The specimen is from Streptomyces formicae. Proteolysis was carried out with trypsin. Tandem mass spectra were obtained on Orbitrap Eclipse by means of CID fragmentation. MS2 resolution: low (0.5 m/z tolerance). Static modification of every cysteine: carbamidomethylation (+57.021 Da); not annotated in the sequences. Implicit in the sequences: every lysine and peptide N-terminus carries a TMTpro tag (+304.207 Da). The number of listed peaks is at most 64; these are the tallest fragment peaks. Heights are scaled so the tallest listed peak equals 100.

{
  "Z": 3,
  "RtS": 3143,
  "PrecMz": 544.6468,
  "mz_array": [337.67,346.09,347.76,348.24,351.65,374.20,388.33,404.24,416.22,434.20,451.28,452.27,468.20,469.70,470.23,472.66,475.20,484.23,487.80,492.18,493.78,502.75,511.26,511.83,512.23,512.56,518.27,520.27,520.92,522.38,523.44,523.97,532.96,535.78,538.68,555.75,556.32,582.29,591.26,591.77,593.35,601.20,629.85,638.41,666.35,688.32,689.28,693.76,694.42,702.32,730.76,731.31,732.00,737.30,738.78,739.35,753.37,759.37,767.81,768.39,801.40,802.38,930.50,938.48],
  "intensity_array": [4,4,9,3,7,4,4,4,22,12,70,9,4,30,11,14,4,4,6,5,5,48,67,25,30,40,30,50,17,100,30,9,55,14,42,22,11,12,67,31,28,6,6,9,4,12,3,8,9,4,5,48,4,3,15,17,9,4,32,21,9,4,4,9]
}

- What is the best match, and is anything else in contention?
  VAYDNATAAK [99%]

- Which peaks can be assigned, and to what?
  347.76 [y4^2], 404.24 [b1], 434.20 [b5^2 or y1-NH3], 451.28 [y1], 452.27 [y1 13C], 469.70 [b6^2], 475.20 [b2], 511.26 [b7-H2O^2], 520.27 [b7^2], 522.38 [y2], 523.44 [y2 13C], 538.68 [parent-H2O^3], 555.75 [b8^2], 582.29 [b9-H2O^2], 591.26 [b9^2], 593.35 [y3], 638.41 [b3], 694.42 [y4], 753.37 [b4], 938.48 [b6]

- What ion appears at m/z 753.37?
  That peak, m/z 753.37, is b4: the first 4 residues (VAYD), charge 1+.

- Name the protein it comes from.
  Putative ABC transporter integral membrane protein (KY5_0645, A0A291Q2B4), residues 193 to 202.